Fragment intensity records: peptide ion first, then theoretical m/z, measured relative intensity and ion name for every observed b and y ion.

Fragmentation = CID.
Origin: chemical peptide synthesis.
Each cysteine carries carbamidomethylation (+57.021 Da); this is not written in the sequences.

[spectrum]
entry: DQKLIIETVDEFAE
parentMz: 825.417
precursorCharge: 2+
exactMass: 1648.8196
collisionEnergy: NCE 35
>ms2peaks
(244.093, 20) b2
(366.166, 90) y3
(372.188, 60) b3
(485.272, 150) b4
(495.209, 40) y4
(520.803, 10) b9++
(578.316, 20) b10++
(598.356, 759) b5
(610.235, 190) y5
(642.838, 60) b11++
(703.874, 160) y12++
(709.304, 210) y6
(711.440, 999) b6
(716.372, 120) b12++
(751.891, 450) b13++
(767.904, 80) y13++
(810.352, 330) y7
(840.483, 370) b7
(939.394, 909) y8
(941.530, 220) b8
(1040.599, 410) b9
(1052.478, 819) y9
(1155.626, 140) b10
(1165.562, 100) y10
(1278.646, 60) y11
(1284.668, 260) b11
(1406.741, 80) y12
(1431.737, 230) b12
(1502.774, 30) b13

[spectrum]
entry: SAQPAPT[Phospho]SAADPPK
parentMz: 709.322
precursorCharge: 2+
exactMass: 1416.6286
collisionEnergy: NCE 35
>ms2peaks
(244.166, 70) y2
(287.135, 110) b3
(341.218, 799) y3
(384.188, 20) b4
(455.225, 130) b5
(456.245, 40) y4
(482.213, 40) y9++
(517.731, 110) y10++
(527.282, 20) y5
(552.278, 20) b6
(566.258, 400) y11++
(598.320, 20) y6
(630.287, 240) y12++
(665.806, 50) y13++
(685.352, 60) y7
(866.366, 20) y8
(962.398, 30) b10
(963.418, 280) y9
(1034.455, 50) y10
(1077.425, 559) b11
(1131.508, 999) y11

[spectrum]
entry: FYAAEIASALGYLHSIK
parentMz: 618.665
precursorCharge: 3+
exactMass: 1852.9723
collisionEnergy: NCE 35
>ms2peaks
(311.139, 233) b2
(382.176, 83) b3
(453.213, 17) b4
(484.288, 17) y4
(544.809, 17) y10++
(736.909, 216) y14++
(772.428, 999) y15++
(817.457, 67) y7
(854.441, 283) b16++
(930.541, 17) y8

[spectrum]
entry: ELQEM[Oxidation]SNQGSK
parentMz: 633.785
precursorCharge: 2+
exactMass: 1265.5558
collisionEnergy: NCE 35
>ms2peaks
(234.145, 100) y2
(291.166, 300) y3
(371.193, 133) b3
(384.171, 67) y7++
(419.225, 300) y4
(448.693, 133) y8++
(500.235, 133) b4
(512.722, 999) y9++
(533.268, 533) y5
(569.264, 466) y10++
(620.300, 999) y6
(734.303, 33) b6
(767.335, 932) y7
(896.378, 932) y8
(976.404, 67) b8
(1024.436, 300) y9
(1033.426, 33) b9
(1120.458, 233) b10
(1137.521, 100) y10

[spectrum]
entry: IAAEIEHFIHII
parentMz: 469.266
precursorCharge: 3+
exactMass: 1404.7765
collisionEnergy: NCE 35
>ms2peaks
(185.128, 70) b2
(382.245, 20) y3
(390.232, 30) y6++
(454.753, 50) y7++
(456.235, 10) b8++
(511.295, 30) y8++
(575.816, 50) y9++
(581.306, 130) b10++
(611.335, 999) y10++
(637.848, 80) b11++
(646.854, 280) y11++

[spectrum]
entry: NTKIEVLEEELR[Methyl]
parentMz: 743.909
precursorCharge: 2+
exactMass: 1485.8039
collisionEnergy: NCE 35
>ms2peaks
(216.098, 10) b2
(302.219, 120) y2
(344.193, 60) b3
(431.261, 60) y3
(457.277, 240) b4
(515.774, 10) y8++
(560.304, 170) y4
(572.316, 10) y9++
(586.320, 130) b5
(636.364, 609) y10++
(649.846, 30) b11++
(685.388, 180) b6
(686.888, 110) y11++
(689.346, 310) y5
(798.472, 110) b7
(802.430, 470) y6
(901.499, 330) y7
(927.515, 60) b8
(1030.542, 999) y8
(1056.557, 40) b9
(1143.626, 699) y9
(1185.600, 100) b10
(1271.721, 60) y10
(1298.684, 40) b11

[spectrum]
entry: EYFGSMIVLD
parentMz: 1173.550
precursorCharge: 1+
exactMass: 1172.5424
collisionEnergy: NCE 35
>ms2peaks
(440.182, 10) b3
(584.235, 20) b5
(590.322, 10) y5
(677.354, 20) y6
(715.276, 110) b6
(734.375, 20) y7
(828.360, 400) b7
(881.444, 110) y8
(927.428, 919) b8
(1040.512, 999) b9

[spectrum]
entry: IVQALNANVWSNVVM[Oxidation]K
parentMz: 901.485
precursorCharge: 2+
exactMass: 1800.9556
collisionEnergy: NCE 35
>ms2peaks
(294.148, 130) y2
(341.218, 80) b3
(393.217, 270) y3
(412.255, 130) b4
(492.285, 120) y4
(525.340, 180) b5
(582.298, 20) y10++
(606.328, 230) y5
(639.382, 110) b6
(693.360, 709) y6
(695.861, 80) y12++
(710.420, 250) b7
(731.380, 20) y13++
(795.409, 400) y14++
(824.462, 110) b8
(844.943, 20) y15++
(879.439, 999) y7
(923.531, 420) b9
(978.508, 230) y8
(1092.551, 709) y9
(1109.610, 300) b10
(1163.588, 330) y10
(1196.642, 100) b11
(1277.631, 649) y11
(1310.685, 70) b12
(1390.715, 150) y12
(1409.754, 330) b13
(1461.752, 140) y13
(1508.822, 190) b14
(1655.857, 90) b15

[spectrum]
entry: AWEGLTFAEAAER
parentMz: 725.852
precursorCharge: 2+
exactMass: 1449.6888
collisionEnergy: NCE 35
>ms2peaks
(258.124, 190) b2
(304.162, 90) y2
(375.199, 130) y3
(387.166, 80) b3
(444.188, 50) b4
(446.236, 240) y4
(447.719, 20) y8++
(504.261, 20) y9++
(557.272, 320) b5
(575.278, 340) y5
(597.293, 230) y11++
(646.315, 559) y6
(658.320, 490) b6
(690.333, 90) y12++
(793.384, 579) y7
(805.388, 150) b7
(876.425, 160) b8
(894.432, 999) y8
(1005.468, 140) b9
(1007.516, 100) y9
(1064.537, 470) y10
(1076.505, 130) b10
(1147.542, 110) b11
(1193.580, 330) y11
(1276.584, 60) b12